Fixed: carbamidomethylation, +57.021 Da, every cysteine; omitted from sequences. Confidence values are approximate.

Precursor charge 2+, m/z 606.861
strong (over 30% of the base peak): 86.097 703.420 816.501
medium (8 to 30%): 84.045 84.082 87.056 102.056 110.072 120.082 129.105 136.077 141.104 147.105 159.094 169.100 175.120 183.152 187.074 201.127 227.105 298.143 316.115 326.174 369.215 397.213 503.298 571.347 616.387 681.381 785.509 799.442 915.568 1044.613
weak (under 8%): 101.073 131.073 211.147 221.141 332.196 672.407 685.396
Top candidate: APEVISLINTR
Match probability: 99%
Also possible: n/a
Modifications: none; Theoretical neutral mass: 1211.6874 Da; Share of listed intensity explained: 59%; Bonds covered: 7 of 10; Peptide ends: one end was not made by the enzyme
Interpreted peaks: immonium E-H2O = 84.045 | immonium L/I = 86.097 | immonium N = 87.056 | immonium E = 102.056 | a2 = 141.104 | b2 = 169.100 | y1 = 175.120 | int. IS = 201.127 | int. PE = 227.105 | b3 = 298.143 | int. PEV = 326.174 | a4 = 369.215 | b4 = 397.213 | y4 = 503.298 | y5 = 616.387 | y6 = 703.420 | y7 = 816.501 | y8 = 915.568 | y9 = 1044.613

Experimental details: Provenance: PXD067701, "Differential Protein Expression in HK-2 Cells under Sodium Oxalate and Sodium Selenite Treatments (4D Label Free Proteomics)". The sample originates from Homo sapiens. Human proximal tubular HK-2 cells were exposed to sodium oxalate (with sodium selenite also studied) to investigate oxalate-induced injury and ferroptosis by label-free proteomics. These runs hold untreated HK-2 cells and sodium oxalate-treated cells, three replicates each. Sample details: strain: HK-2; material: cells; treatment: sodium oxalate. The digestion used trypsin. The mass spectrometer used was Q Exactive, with HCD as the fragmentation method.